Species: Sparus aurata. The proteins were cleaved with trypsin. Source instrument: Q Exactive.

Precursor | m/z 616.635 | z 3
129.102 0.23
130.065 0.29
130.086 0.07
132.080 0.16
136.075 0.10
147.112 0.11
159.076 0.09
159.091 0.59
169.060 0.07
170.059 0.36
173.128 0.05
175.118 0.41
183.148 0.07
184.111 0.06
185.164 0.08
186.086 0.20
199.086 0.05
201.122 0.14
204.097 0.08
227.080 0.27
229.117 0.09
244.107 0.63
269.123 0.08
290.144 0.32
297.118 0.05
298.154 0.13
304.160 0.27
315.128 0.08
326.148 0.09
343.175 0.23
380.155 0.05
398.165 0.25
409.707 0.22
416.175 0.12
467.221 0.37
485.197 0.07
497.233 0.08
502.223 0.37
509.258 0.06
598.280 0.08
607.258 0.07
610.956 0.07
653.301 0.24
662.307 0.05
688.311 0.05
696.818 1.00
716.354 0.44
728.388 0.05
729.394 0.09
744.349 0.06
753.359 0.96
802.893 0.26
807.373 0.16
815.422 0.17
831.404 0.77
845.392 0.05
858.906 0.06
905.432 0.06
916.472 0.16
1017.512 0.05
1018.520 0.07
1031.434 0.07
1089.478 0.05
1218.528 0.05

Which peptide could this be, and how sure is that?
WGVISASVDDRTQEER
Assignment confidence: 0.99

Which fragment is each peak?
696.818 y12 2+, 753.359 y13 2+, 831.404 y15 2+, 244.107 b2, 159.091 W immonium, 175.118 y1, 467.221 y7 2+, 304.160 y2, 802.893 y14 2+, 653.301 y11 2+, 343.175 b3, 409.707 y6 2+, 201.122 IS internal, 416.175 y3-NH3, 159.076 SA internal, 1031.434 y8-NH3, 610.956 precursor-NH3 3+, 744.349 y13-H2O 2+, 662.307 y5, 688.311 y12-NH3 2+, 173.128 IS-CO internal

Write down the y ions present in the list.
y1, y2, y5, y6, y7, y11, y12, y13, y14 and y15.

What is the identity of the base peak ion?
m/z: 696.818 | Ion: y12 2+ | Description: the last 12 residues (SASVDDRTQEER), charge 2+